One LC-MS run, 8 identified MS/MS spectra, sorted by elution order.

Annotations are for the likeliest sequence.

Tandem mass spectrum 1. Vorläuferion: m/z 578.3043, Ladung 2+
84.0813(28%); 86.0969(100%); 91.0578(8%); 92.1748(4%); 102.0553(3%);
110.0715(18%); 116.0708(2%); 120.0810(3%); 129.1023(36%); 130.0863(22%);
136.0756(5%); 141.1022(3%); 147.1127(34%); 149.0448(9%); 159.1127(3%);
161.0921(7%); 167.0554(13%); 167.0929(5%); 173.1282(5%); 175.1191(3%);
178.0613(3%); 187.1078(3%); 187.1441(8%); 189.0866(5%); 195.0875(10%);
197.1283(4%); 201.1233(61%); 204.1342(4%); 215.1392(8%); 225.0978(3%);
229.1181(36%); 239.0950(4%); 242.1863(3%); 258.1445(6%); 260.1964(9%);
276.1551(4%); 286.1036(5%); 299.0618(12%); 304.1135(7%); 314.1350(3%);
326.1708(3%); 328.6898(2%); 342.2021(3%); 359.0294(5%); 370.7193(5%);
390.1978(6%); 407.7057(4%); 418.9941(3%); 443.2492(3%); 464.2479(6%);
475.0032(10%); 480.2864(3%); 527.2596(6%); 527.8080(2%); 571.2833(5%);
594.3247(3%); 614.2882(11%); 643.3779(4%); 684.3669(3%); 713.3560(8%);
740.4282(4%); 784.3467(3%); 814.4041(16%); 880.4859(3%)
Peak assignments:
y1 147.1127
y2 276.1551
y3 390.1978
y4 527.2596
y5 614.2882
y6 713.3560
y7 814.4041
y7^2 407.7057
y8^2 464.2479
b2 229.1181
b3 342.2021
b4 443.2492
y1-H2O 129.1023
y1-NH3 130.0863
y2-H2O 258.1445
a2 201.1233
int VS-CO 159.1127
int VS 187.1078
int IT-CO 187.1441
int IT-H2O 197.1283
int IT 215.1392
int SH 225.0978
Imm-K-NH3 84.0813
Imm-L/I 86.0969
Imm-E 102.0553
Imm-H 110.0715
Candidates, best first: {"DLITVSHNEK": "99%"}
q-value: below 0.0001
Source protein: Lipoprotein (VSAL_II0370, B6EQZ4)
Residues the ladder does not order: D1-L2

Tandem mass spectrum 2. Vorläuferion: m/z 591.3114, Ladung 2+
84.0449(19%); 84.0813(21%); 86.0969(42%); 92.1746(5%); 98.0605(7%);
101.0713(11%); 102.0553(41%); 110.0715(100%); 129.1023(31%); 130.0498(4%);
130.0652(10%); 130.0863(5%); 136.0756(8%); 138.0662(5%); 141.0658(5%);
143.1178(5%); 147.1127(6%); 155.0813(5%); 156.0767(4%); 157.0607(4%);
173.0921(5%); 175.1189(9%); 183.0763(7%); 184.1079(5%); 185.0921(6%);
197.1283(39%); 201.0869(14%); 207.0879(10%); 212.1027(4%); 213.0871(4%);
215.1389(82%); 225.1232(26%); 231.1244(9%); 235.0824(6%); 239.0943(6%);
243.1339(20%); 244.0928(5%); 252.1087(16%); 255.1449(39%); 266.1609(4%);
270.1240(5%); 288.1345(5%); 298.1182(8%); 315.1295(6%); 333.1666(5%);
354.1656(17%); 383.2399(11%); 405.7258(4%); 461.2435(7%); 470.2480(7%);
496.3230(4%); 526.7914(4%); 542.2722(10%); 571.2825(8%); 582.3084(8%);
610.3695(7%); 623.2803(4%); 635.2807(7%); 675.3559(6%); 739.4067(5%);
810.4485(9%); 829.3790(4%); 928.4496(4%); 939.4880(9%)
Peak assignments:
y2 255.1449
y3 383.2399
y4 496.3230
y5 610.3695
y6 739.4067
y7 810.4485
y7^2 405.7258
y8 939.4880
y8^2 470.2480
y9^2 526.7914
b2 243.1339
y8-H2O^2 461.2435
b2-H2O 225.1232
b3-H2O 354.1656
a1 102.0553
a2 215.1389
precursor-H2O^2 582.3084
int EA-CO 173.0921
int EA-H2O 183.0763
int EA 201.0869
int EN 244.0928
int KH 266.1609
int AEN 315.1295
Imm-E-H2O 84.0449
Imm-K-NH3 84.0813
Imm-L/I 86.0969
Imm-H 110.0715
Candidates, best first: {"ELEAENIKHV": "99%"}
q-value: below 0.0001
Source protein: Glucosamine-6-phosphate deaminase (nagB, B6EN78)
Residues the ladder does not order: H9-V10

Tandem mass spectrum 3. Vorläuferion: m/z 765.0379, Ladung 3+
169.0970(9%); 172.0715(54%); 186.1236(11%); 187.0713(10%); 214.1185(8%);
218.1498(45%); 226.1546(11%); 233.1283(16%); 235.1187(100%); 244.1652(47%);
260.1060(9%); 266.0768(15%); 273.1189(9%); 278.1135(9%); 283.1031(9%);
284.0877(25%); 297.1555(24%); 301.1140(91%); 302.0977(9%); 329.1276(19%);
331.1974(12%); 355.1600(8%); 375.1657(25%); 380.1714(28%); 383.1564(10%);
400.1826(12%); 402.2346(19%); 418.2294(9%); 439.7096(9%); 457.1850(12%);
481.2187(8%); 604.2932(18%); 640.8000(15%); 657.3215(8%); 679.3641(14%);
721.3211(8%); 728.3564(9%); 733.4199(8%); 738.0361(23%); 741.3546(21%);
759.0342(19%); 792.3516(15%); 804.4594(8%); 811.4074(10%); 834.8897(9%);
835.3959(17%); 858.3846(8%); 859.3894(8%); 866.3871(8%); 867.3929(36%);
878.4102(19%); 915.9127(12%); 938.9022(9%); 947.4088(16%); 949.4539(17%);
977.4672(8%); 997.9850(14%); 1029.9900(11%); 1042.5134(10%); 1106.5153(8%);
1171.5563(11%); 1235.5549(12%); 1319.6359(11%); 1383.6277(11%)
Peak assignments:
y2 218.1498
y4 418.2294
y6 604.2932
y7 741.3546
y8 878.4102
y8^2 439.7096
y9 949.4539
y13 1383.6277
y19^2 1029.9900
b2 235.1187
b7 811.4074
y13-CH4SO 1319.6359
b3-H2O 380.1714
precursor-H2O^3 759.0342
int PYN 375.1657
Candidates, best first: {"HPYNVSLVSSM(ox)IAHHGEAEAK": "90%"}
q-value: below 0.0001
Source protein: Iron(III) ABC transporter, periplasmic iron-compound-binding protein (fbpA, B6EL20)
Residues the ladder does not order: H1-P2, Y3-L7, S9-I12, G16-E17, A18-E19, A20-K21

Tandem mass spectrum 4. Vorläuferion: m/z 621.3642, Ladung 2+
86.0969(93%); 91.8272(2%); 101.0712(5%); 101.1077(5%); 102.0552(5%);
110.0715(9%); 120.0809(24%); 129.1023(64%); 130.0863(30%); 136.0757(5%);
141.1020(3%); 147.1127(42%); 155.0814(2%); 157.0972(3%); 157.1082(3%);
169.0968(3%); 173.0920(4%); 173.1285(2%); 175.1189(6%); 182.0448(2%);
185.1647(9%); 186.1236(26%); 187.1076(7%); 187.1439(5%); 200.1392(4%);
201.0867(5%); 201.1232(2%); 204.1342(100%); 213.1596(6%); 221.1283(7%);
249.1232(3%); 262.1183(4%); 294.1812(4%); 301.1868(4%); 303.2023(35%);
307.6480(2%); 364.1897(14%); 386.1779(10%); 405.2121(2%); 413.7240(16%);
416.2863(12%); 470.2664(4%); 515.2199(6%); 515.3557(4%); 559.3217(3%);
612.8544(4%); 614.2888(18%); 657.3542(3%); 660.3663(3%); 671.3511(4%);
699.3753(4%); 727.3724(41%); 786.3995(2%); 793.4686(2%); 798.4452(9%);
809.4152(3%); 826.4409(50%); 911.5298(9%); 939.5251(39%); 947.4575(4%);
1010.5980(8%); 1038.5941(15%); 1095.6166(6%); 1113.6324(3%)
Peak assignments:
y1 147.1127
y2 204.1342
y3 303.2023
y4 416.2863
y5 515.3557
b3 386.1779
b4 515.2199
b5 614.2888
b5^2 307.6480
b6 727.3724
b6^2 364.1897
b7 826.4409
b7^2 413.7240
b8 939.5251
b8^2 470.2664
b9 1038.5941
b10 1095.6166
y1-H2O 129.1023
y1-NH3 130.0863
y2-H2O 186.1236
y2-NH3 187.1076
b7-NH3 809.4152
b7-NH3^2 405.2121
a6 699.3753
a7 798.4452
a8 911.5298
a9 1010.5980
precursor-NH3^2 612.8544
int VG 157.0972
int VI-CO 185.1647
int VI 213.1596
Imm-L/I 86.0969
Imm-K 101.1077
Imm-E 102.0552
Candidates, best first: {"RNDEVIVLVGK": "99%"}
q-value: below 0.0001
Source protein: Large ribosomal subunit protein uL24 (rplX, B6EPT6)
Residues the ladder does not order: R1-D3

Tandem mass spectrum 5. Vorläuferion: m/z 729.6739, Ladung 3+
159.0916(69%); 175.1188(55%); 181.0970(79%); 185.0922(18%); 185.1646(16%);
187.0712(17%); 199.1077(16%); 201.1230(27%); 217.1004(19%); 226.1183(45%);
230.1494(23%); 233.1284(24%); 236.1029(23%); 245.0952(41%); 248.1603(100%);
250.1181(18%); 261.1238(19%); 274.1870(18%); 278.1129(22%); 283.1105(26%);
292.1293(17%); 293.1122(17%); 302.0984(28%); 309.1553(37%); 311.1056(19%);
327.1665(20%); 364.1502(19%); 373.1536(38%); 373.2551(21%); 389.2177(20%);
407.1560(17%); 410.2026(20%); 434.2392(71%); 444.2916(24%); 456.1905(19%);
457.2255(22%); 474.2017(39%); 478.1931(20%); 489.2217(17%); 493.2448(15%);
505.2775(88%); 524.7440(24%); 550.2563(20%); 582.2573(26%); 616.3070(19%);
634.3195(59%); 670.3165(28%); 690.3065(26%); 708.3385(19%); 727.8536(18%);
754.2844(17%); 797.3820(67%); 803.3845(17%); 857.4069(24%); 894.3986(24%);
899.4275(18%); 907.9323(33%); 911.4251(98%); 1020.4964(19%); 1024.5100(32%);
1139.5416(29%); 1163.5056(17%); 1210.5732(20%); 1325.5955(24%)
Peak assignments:
y2 248.1603
y3 434.2392
y4 505.2775
y5 634.3195
y6 797.3820
y7 911.4251
y8 1024.5100
y9 1139.5416
y10 1210.5732
y11 1325.5955
y14^2 857.4069
y15^2 907.9323
y17^2 1020.4964
b2 245.0952
b3 373.1536
b4 474.2017
b8^2 489.2217
b9^2 524.7440
b10 1163.5056
b10^2 582.2573
y2-H2O 230.1494
y5-H2O 616.3070
y7-NH3 894.3986
y15-NH3^2 899.4275
b2-CH4SO 181.0970
b3-CH4SO 309.1553
b4-CH4SO 410.2026
b4-H2O 456.1905
b6-CH4SO 670.3165
a2 217.1004
precursor-CH4SO^3 708.3385
int DA 187.0712
int TP 199.1077
int PQ 226.1183
int PY-CO 233.1284
int NY-CO 250.1181
int PY 261.1238
int NY 278.1129
int YE 293.1122
int DAD 302.0984
int PQT 327.1665
int YEA 364.1502
int PYK 389.2177
int NYE 407.1560
int NYEA 478.1931
int PYKDAD 690.3065
Imm-W 159.0916
Candidates, best first: {"M(ox)PQTPYKDADINYEAWTK": "99%"}
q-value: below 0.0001
Source protein: Tol-Pal system protein TolB (tolB, B6EGK3)
Residues the ladder does not order: P5-K7, T17-K18

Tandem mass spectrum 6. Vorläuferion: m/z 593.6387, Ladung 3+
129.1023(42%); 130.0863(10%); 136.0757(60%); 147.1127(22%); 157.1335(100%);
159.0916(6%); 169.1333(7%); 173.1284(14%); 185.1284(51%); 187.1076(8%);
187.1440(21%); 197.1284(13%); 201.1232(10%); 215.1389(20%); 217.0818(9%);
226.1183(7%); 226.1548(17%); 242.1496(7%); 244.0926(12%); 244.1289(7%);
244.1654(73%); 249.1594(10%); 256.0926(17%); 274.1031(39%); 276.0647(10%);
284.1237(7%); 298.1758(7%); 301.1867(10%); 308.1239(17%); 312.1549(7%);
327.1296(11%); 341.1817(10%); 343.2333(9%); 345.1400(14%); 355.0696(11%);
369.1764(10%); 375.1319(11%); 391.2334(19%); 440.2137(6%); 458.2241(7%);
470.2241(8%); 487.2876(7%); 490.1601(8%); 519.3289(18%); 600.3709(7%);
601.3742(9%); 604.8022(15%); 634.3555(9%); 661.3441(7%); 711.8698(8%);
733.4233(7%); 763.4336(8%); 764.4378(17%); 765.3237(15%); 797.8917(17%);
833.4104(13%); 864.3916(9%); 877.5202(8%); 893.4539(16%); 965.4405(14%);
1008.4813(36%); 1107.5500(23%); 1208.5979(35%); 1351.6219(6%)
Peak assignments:
y1 147.1127
y2 244.1654
y3 391.2334
y4 519.3289
y5 634.3555
y6 733.4233
y7 893.4539
y8 1008.4813
y9 1107.5500
y10 1208.5979
y10^2 604.8022
y11^2 661.3441
y12^2 711.8698
y14^2 797.8917
y15^2 833.4104
b2 185.1284
b3 242.1496
b5 458.2241
y1-H2O 129.1023
y1-NH3 130.0863
y2-H2O 226.1548
b5-H2O 440.2137
a2 157.1335
int TV-CO 173.1284
int TL-CO 187.1440
int TL-H2O 197.1284
int TV 201.1232
int TL 215.1389
int DT 217.0818
int AGD 244.0926
int DK 244.1289
int GDT-H2O 256.0926
int GDT 274.1031
int DC(cam) 276.0647
int AGDT 345.1400
int VDC(cam) 375.1319
int DC(cam)VD 490.1601
Candidates, best first: {"LAGDTLTVDC(cam)VDKFPK": "99%"}
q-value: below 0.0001
Source protein: 2,3,4,5-tetrahydropyridine-2,6-dicarboxylate N-succinyltransferase (dapD, B6EGE4)
Residues the ladder does not order: none

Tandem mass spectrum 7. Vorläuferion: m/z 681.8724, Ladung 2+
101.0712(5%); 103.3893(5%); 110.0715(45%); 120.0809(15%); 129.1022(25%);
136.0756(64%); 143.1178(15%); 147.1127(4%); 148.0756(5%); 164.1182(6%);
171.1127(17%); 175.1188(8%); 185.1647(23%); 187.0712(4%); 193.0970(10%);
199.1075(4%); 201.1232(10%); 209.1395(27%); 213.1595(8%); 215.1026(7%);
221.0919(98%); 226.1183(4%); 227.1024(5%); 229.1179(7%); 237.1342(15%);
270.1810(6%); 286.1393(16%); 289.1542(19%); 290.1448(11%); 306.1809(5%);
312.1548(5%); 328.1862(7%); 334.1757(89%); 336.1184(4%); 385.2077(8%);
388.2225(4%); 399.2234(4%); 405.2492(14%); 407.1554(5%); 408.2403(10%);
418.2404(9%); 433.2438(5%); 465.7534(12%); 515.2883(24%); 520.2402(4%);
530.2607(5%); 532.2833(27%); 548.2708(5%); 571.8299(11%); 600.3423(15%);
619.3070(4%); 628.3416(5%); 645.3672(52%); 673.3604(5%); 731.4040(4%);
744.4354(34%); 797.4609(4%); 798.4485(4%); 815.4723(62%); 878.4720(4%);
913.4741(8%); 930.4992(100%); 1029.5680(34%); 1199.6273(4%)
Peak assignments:
y2 290.1448
y3 418.2404
y4 532.2833
y5 645.3672
y6 744.4354
y7 815.4723
y7^2 408.2403
y8 930.4992
y8^2 465.7534
y9 1029.5680
y9^2 515.2883
y10^2 571.8299
y11^2 600.3423
b2 221.0919
b3 334.1757
b4 433.2438
b5 548.2708
b6 619.3070
y5-NH3 628.3416
y7-H2O 797.4609
y7-NH3 798.4485
y8-NH3 913.4741
b5-H2O 530.2607
a2 193.0970
a3 306.1809
a4 405.2492
precursor-NH3^2 673.3604
int GL-CO 143.1178
int GL 171.1127
int LV-CO 185.1647
int DA 187.0712
int LV 213.1595
int VD 215.1026
int GLV 270.1810
int VDA 286.1393
int LVD 328.1862
int GLVD 385.2077
int LVDA 399.2234
Imm-Y 136.0756
Candidates, best first: {"YGLVDAVLNKRD": "99%"}
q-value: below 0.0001
Source protein: ATP-dependent Clp protease proteolytic subunit (clpP, B6EHK3)
Residues the ladder does not order: R11-D12

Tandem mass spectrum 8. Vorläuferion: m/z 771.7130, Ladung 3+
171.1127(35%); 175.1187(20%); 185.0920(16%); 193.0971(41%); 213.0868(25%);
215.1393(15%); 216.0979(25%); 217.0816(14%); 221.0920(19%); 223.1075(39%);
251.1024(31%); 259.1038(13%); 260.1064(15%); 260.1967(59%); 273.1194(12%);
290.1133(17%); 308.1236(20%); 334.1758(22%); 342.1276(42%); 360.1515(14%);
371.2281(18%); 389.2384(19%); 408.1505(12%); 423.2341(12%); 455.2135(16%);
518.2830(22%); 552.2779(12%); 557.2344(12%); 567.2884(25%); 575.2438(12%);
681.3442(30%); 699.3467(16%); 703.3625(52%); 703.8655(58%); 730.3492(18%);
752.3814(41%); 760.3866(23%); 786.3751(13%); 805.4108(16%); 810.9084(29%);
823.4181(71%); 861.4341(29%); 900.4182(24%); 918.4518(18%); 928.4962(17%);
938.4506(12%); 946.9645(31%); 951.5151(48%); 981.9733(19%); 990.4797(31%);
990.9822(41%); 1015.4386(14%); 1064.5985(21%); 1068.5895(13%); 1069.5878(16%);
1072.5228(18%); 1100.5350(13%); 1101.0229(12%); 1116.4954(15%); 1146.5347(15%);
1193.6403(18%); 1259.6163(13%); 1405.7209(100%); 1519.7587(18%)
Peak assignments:
y2 260.1967
y3 389.2384
y4 518.2830
y5 681.3442
y6 752.3814
y7 823.4181
y8 951.5151
y9 1064.5985
y10 1193.6403
y12 1405.7209
y12^2 703.3625
y13 1519.7587
y13^2 760.3866
y14^2 810.9084
y15^2 861.4341
y16^2 918.4518
y17^2 946.9645
y18^2 990.4797
b2 171.1127
b3 334.1758
y3-H2O 371.2281
y7-H2O 805.4108
y17-NH3^2 938.4506
y18-NH3^2 981.9733
b6-NH3 575.2438
int PD-CO 185.0920
int GY-CO 193.0971
int PD 213.0868
int NT 216.0979
int GY 221.0920
int YS-CO 223.1075
int YS 251.1024
int SGN 259.1038
int GNT 273.1194
int GYS-H2O 290.1133
int GYS 308.1236
int PDE 342.1276
int SGNT 360.1515
int PDEI 455.2135
y12^2 iso1 703.8655
y18^2 iso1 990.9822
Candidates, best first: {"LGYSGNTTNPDEIKAAYEELK": "99%"}
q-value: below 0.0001
Source protein: Putrescine-binding periplasmic protein (potD, B6ELV1)
Residues the ladder does not order: L1-G2, P10-D11, L20-K21

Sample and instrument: Species of origin: Aliivibrio salmonicida LFI1238. The digest was prepared with trypsin. Spectra were recorded on Q Exactive using HCD fragmentation.